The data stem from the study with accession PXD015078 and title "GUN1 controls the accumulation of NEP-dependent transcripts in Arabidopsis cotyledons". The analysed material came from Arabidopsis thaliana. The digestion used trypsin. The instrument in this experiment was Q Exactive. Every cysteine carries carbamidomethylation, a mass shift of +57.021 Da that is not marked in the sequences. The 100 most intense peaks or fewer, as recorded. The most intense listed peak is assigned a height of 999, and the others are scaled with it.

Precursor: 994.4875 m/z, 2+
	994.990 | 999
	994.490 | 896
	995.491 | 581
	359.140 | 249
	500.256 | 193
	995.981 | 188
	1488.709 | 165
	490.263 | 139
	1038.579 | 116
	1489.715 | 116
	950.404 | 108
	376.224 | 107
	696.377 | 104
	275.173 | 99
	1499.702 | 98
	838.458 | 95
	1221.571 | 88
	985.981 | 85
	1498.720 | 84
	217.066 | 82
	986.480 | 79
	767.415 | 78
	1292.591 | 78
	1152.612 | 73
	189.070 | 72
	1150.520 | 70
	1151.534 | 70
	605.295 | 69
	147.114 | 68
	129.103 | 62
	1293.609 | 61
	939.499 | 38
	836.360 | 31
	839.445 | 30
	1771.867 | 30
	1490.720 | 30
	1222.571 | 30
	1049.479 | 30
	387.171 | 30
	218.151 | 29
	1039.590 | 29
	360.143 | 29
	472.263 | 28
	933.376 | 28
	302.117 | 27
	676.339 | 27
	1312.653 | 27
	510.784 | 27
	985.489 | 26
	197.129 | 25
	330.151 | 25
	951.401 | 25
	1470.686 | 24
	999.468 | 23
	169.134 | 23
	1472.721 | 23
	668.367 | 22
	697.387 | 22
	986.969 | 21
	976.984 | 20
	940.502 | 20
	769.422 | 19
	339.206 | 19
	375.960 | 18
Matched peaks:
| m/z | ion |
|---|---|
| 994.990 | precursor++ isotope |
| 994.490 | precursor++ |
| 995.491 | precursor++ 2nd isotope |
| 500.256 | b5 |
| 1488.709 | y15 |
| 490.263 | y5 |
| 1038.579 | b11 |
| 1489.715 | y15 isotope |
| 950.404 | y9 |
| 376.224 | y4 |
| 696.377 | b7 |
| 275.173 | y3 |
| 838.458 | b9 |
| 1221.571 | y12 |
| 985.981 | precursor-NH3++ |
| 1498.720 | b15 |
| 217.066 | b2 |
| 986.480 | precursor-NH3++ isotope |
| 767.415 | b8 |
| 1292.591 | y13 |
| 1152.612 | b12 |
| 189.070 | a2 |
| 1150.520 | y11 |
| 605.295 | y6 |
| 147.114 | y1 |
| 129.103 | y1-H2O |
| 939.499 | b10 |
| 836.360 | y8 |
| 1490.720 | y15 2nd isotope |
| 1222.571 | y12 isotope |
| 1049.479 | y10 |
| 387.171 | b4 |
| 218.151 | y2 |
| 1039.590 | b11 isotope |
| 472.263 | y5-H2O |
| 933.376 | y9-NH3 |
| 676.339 | y7 |
| 1312.653 | b13 |
| 985.489 | precursor-H2O++ |
| 197.129 | PV internal |
| 330.151 | b3 |
| 951.401 | y9 isotope |
| 1470.686 | y15-H2O |
| 169.134 | PV-CO internal |
| 940.502 | b10 isotope |
| 339.206 | PVAA internal |
ID: M(ox)S(-h2o)LGLPVAATVNCADNTGAK
Assignment confidence: strong
Competing matches: -
Modified residues: oxidation on M1 and dehydration on S2
Monoisotopic mass: 1986.9503 Da
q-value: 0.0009
Observed mass: 1986.960 Da